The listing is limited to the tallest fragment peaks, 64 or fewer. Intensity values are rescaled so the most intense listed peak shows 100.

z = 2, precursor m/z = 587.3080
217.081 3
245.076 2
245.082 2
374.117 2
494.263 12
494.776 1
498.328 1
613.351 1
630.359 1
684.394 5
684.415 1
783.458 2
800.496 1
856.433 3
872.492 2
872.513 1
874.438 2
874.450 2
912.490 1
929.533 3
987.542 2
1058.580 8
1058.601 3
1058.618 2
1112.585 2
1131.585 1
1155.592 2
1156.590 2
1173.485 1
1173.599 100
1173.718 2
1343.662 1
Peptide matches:
1) DEEVARRLW 0.99
PTMs: none
Calculated monoisotopic mass: 1172.5938 Da
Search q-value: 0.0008
Protein's organism: Homo sapiens
Measured neutral mass: 1172.601 Da
Order not fixed by the main ion series: V4-R7, L8-W9
Fragment matches:
| m/z | ion |
|---|---|
| 800.496 | y6 |
| 929.533 | y7 |
| 1058.580 | y8 |
| 245.076 | b2 |
| 374.117 | b3 |
| 856.433 | b7 |
| 613.351 | y4-NH3 |
| 684.394 | y5-NH3 |
| 783.458 | y6-NH3 |
| 912.490 | y7-NH3 |
| 217.081 | a2 |
| 1173.599 | p |

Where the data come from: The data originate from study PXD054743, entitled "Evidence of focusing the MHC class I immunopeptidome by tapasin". The material is from Homo sapiens. Conditions of this sample: strain: LCL 721.220; material: B-lymphoblast cell line; genotype: HLA-B*44:02 with tapasin; extract: MHC class I immunoaffinity purified peptides, acid eluted; fraction: 8. The peptides under study were measured in the absence of a protease digestion step. Recorded on TripleTOF 5600.